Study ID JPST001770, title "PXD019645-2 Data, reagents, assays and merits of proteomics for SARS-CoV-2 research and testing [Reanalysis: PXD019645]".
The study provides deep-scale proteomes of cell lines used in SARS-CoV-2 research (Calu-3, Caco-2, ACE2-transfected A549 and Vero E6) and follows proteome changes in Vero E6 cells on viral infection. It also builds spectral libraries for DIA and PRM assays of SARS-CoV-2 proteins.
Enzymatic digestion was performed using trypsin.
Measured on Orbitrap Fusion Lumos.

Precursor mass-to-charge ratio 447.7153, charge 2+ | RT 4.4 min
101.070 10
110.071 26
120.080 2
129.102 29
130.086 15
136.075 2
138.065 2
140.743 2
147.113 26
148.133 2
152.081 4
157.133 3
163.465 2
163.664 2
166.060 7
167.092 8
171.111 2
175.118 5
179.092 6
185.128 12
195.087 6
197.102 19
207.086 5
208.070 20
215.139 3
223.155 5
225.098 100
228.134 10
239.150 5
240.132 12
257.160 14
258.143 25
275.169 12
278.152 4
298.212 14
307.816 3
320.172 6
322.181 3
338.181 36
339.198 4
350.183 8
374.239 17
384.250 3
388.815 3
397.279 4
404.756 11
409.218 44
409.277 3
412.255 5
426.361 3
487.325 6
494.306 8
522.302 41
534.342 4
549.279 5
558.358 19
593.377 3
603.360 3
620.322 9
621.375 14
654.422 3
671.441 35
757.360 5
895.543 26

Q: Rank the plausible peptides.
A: HSFNSFR
Certainty: 95%

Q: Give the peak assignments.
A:
| m/z | ion |
|---|---|
| 175.118 | y1 +R |
| 409.218 | y3 +SF |
| 757.360 | y6 +SFN |
| 225.098 | b2 +HS |
| 207.086 | b2-H2O |
| 197.102 | a2 |
| 110.071 | H immonium |
| 120.080 | F immonium |

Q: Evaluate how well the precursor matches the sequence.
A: The expected m/z is 447.7145, making the error +1.8 ppm.

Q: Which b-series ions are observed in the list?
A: b2.

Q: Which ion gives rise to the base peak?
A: The signal at m/z 225.098 is annotated b2: the first 2 residues (HS), charge 1+.